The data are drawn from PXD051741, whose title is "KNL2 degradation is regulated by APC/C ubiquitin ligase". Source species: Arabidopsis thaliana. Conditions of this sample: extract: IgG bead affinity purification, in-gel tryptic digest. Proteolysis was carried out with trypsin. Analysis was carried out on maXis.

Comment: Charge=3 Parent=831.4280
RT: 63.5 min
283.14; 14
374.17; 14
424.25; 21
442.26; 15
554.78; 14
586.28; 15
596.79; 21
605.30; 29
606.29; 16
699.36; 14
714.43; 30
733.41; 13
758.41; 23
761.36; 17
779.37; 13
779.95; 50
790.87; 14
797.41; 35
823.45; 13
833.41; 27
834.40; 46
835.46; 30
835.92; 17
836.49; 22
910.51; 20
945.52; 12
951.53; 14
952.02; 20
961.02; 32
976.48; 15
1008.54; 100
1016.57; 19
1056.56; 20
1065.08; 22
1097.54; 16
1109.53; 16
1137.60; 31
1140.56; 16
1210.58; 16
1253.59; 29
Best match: LVSAAVEQLNTLPFYHSFWNR (confidence 60%)
Measured neutral mass: 2491.262 Da
Labelled peaks:
b10-NH3: 1008.54
y9: 1253.59
b5-H2O: 424.25
y19++: 1140.56
b5: 442.26
y15++: 976.48